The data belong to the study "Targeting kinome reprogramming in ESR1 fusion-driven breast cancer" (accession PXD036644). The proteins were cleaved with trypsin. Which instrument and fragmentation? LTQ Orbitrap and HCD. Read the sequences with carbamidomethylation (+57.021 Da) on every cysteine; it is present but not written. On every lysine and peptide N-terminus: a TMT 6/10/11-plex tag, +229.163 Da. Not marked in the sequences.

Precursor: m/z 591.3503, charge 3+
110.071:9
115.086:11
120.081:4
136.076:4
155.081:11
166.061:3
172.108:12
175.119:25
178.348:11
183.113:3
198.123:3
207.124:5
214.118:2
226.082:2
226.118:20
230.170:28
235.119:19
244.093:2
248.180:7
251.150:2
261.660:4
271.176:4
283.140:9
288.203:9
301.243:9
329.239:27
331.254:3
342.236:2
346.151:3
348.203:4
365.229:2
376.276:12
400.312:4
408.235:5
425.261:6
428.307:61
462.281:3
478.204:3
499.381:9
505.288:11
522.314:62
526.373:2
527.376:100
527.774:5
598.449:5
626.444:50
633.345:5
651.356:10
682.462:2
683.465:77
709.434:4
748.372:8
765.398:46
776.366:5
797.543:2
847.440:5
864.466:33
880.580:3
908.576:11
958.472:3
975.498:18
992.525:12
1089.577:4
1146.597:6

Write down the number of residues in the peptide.
It contains 14 residues.

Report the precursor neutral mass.
Neutral mass = 3 × (m/z − 1.00728) = 1771.029 Da.

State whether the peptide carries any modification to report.
None to report.

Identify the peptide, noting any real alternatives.
VVVVGPQVNEPHIR - very strong

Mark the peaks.
| m/z | ion |
|---|---|
| 175.119 | y1 |
| 288.203 | y2 |
| 425.261 | y3 |
| 522.314 | y4 |
| 261.660 | y4^2+ |
| 651.356 | y5 |
| 765.398 | y6 |
| 864.466 | y7 |
| 992.525 | y8 |
| 1089.577 | y9 |
| 1146.597 | y10 |
| 329.239 | b1 |
| 428.307 | b2 |
| 527.376 | b3 |
| 626.444 | b4 |
| 683.465 | b5 |
| 908.576 | b7 |
| 271.176 | y2-17 |
| 408.235 | y3-17 |
| 505.288 | y4-17 |
| 633.345 | y5-18 |
| 748.372 | y6-17 |
| 847.440 | y7-17 |
| 975.498 | y8-17 |
| 301.243 | a1 |
| 400.312 | a2 |
| 499.381 | a3 |
| 598.449 | a4 |
| 880.580 | a7 |
| 155.081 | GP internal |
| 198.123 | PQ-28 internal |
| 207.124 | PH-28 internal |
| 214.118 | VN internal |
| 226.082 | NE-18 internal |
| 226.118 | PQ internal |
| 235.119 | PH internal |
| 244.093 | NE internal |
| 251.150 | HI internal |
| 283.140 | GPQ internal |
| 348.203 | PHI internal |
| 478.204 | NEPH internal |
| 110.071 | Imm-H |
| 230.170 | tag ion |

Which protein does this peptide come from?
Collagen alpha-1(VI) chain (Col6a1, Q04857, Mus musculus), residues 968 to 981.

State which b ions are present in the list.
b1, b2, b3, b4, b5 and b7.